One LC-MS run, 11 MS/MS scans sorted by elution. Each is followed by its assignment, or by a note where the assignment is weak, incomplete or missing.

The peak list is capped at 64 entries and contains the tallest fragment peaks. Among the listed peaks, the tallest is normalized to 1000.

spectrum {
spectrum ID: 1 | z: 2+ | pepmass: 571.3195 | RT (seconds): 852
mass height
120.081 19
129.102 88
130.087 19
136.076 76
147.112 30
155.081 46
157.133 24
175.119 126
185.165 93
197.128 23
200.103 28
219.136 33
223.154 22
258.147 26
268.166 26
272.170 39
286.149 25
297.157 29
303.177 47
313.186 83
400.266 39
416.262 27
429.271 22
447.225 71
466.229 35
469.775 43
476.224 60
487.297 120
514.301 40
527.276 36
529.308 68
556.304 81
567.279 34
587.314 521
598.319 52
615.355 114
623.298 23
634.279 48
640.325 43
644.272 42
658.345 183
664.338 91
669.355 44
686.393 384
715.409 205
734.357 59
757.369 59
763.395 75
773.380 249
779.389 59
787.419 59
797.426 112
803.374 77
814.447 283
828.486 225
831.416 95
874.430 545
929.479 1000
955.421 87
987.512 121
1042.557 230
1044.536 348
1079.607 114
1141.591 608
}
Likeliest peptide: VLDQAQALQR
Estimated probability: 0.99
Lower-ranked matches: none close
PTMs: none; Bond coverage: 9 of 9
Peak identities: 929.479: y8; 686.393: y6; 814.447: y7; 1042.557: y9; 175.119: y1; 487.297: y4; 615.355: y5; 797.426: y7-NH3; 185.165: a2; 313.186: QAL internal; 598.319: y5-NH3; 303.177: y2; 669.355: y6-NH3; 527.276: b5; 416.262: y3; 286.149: y2-NH3

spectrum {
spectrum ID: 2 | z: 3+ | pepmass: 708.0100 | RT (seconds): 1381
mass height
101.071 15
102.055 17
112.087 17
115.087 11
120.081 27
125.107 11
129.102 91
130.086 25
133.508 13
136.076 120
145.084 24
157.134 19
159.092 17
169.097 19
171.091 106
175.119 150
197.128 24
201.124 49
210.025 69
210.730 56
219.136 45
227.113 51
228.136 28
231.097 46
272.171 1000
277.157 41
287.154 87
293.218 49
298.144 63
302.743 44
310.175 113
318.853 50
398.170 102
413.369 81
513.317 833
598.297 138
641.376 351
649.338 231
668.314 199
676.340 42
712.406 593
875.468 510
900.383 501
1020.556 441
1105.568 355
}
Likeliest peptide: ATETHQYSVTEYAQPLQR
Estimated probability: 0.90
Lower-ranked matches: none close
PTMs: none; Bond coverage: 6 of 17
Peak identities: 513.317: y4; 712.406: y6; 875.468: y7; 900.383: b8-H2O; 1105.568: y9; 641.376: y5; 175.119: y1; 136.076: imm(Y); 201.124: VT internal; 231.097: TE internal; 102.055: imm(E); 112.087: imm(R-NH3); 101.071: imm(Q)

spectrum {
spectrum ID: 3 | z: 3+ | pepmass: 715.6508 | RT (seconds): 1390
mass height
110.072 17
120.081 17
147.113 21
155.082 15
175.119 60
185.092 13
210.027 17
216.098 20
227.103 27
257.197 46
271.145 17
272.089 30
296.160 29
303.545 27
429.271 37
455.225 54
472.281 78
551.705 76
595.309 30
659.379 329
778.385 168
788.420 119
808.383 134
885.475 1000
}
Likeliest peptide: EALEDDPEC[+57.0215]SNPETQALAR
Estimated probability: 0.60
Lower-ranked matches: none close
Peak identities: 885.475: y8; 659.379: y6; 788.420: y7; 175.119: y1; 296.160: b3-H2O; 227.103: PE internal

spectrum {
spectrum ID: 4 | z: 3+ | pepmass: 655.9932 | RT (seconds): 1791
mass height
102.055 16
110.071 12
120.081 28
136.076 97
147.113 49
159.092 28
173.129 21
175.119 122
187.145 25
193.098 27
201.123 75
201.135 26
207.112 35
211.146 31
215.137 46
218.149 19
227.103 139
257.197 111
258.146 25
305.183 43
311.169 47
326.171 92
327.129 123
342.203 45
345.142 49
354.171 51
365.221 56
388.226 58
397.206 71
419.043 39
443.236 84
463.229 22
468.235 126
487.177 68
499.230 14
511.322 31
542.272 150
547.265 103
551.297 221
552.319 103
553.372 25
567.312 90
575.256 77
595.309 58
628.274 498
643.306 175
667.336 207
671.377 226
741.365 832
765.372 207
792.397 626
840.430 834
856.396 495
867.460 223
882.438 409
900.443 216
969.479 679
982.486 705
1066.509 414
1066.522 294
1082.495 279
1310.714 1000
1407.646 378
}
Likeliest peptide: AAKDEAGLGSPEVLC[+57.0215]YASK
Estimated probability: 0.90
Lower-ranked matches: none close
PTMs: carbamidomethylation on C15; Bond coverage: 8 of 18
Peak identities: 840.430: y7; 741.365: y6; 969.479: y8; 628.274: y5; 882.438: b10-H2O; 1066.522: y9; 900.443: b10; 643.306: b7; 136.076: imm(Y); 326.171: PEV internal; 147.113: y1; 342.203: EVL internal; 305.183: y3; 258.146: LGS internal; 102.055: imm(E)

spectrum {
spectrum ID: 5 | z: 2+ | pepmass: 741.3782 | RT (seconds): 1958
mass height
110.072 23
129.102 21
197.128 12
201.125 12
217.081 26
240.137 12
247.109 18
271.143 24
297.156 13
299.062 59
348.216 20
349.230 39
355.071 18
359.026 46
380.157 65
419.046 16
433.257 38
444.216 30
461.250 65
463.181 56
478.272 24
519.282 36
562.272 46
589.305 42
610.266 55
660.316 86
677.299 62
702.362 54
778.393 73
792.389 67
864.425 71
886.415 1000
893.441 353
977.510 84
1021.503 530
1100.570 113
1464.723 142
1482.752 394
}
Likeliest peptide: [-17.0265]-QLVHQTSWGVSTR
Estimated probability: 0.90
Lower-ranked matches: none close
PTMs: cyclisation to pyroglutamate on the N-terminus; Bond coverage: 4 of 12
Peak identities: 1021.503: y9; 893.441: y8; 792.389: y7; 461.250: b4; 589.305: b5; 519.282: y5; 444.216: b4-NH3; 478.272: LVHQ internal; 110.072: imm(H); 197.128: a2

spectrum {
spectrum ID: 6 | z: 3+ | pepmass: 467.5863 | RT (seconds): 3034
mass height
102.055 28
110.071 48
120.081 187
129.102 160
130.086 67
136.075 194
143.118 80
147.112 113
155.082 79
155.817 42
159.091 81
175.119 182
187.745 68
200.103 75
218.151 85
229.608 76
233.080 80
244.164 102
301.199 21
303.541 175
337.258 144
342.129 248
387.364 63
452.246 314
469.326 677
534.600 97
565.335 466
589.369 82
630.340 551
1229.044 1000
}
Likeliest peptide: AGAPVPEDVLAYAK
Estimated probability: 0.90
Lower-ranked matches: none close
PTMs: none; Bond coverage: 5 of 13
Peak identities: 565.335: y5; 452.246: y4; 342.129: PED internal; 136.075: imm(Y); 129.102: y1-H2O; 147.112: y1; 218.151: y2; 200.103: b3; 130.086: y1-NH3; 102.055: imm(E)

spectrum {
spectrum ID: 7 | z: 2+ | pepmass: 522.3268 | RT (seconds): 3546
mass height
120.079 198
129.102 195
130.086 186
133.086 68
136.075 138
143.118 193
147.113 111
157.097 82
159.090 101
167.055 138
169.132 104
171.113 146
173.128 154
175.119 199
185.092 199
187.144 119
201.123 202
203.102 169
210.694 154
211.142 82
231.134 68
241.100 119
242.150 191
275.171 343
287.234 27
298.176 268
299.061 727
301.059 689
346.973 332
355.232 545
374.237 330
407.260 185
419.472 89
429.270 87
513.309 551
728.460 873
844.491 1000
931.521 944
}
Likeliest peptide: TTLLQIVAGK
Estimated probability: 0.99
Lower-ranked matches: none close
PTMs: none; Bond coverage: 6 of 9
Peak identities: 728.460: y7; 355.232: LLQ internal; 275.171: y3; 374.237: y4; 298.176: b3-H2O; 185.092: b2-H2O; 129.102: y1-H2O; 130.086: y1-NH3; 203.102: b2; 147.113: y1; 429.270: b4

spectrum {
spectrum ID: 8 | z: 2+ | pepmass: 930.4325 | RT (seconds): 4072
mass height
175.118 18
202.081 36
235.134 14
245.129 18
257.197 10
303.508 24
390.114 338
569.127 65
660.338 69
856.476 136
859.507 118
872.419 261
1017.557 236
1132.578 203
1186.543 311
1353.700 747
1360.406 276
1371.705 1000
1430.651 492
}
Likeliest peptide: SNLDPFGEQPDGELWR
Estimated probability: 0.90
Lower-ranked matches: none close
PTMs: none; Bond coverage: 6 of 15
Peak identities: 1430.651: y12; 1186.543: y10; 872.419: y7; 660.338: y5; 202.081: b2; 175.118: y1

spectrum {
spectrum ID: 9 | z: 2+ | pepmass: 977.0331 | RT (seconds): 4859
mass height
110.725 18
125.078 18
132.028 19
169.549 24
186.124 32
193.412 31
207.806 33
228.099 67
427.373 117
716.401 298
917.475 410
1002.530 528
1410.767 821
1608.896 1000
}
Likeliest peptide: SGTVPTPLVVGLGAAC[+57.0215]AVAGR
Estimated probability: 0.60
Lower-ranked matches: none close
Peak identities: 1608.896: y17; 1410.767: y15; 1002.530: y11; 228.099: b3-H2O

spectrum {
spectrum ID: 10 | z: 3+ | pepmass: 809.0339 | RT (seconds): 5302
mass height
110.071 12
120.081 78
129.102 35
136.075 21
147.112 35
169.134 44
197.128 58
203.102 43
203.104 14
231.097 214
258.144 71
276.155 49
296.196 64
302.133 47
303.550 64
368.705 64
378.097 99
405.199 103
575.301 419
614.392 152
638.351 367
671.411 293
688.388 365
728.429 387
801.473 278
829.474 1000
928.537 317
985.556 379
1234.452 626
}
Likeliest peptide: DDM[+15.9949]SGLAHFDEFNELIGLEEK
Estimated probability: 0.90
Lower-ranked matches: none close
PTMs: oxidation on M3; Bond coverage: 8 of 20
Peak identities: 1234.452: b11; 575.301: y5; 688.388: y6; 801.473: y7; 405.199: y3; 378.097: b3; 120.081: imm(F); 258.144: y2-H2O; 276.155: y2; 203.102: y3 2+; 147.112: y1; 129.102: y1-H2O; 110.071: imm(H)

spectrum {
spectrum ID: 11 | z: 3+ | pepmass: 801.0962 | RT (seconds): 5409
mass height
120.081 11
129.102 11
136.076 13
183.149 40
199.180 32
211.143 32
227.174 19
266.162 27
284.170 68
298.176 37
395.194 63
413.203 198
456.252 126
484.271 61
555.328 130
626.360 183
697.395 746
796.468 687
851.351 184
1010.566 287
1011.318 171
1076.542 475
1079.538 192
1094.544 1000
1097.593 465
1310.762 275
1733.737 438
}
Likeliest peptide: LLGPELDGNGGAPLSDVVAAVTAHK
Estimated probability: 0.90
Lower-ranked matches: none close
PTMs: none; Bond coverage: 10 of 24
Peak identities: 1094.544: b12; 697.395: y7; 796.468: y8; 1076.542: b12-H2O; 1097.593: y11; 1010.566: y10; 413.203: PLSD internal; 1079.538: y23-NH3 2+; 626.360: y6; 555.328: y5; 456.252: y4; 284.170: y2; 183.149: PL-CO internal; 298.176: PLS internal; 199.180: a2; 211.143: PL internal; 266.162: y2-H2O; 227.174: b2; 129.102: y1-H2O

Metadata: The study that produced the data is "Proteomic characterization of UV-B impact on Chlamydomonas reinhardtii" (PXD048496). Sample source (organism): Chlamydomonas reinhardtii. Conditions of this sample: material: cells, membrane-enriched pellet; treatment: UV-B; time: 16 h; medium: High Salt Medium. Proteins were digested with trypsin. The instrument in this experiment was Q Exactive HF.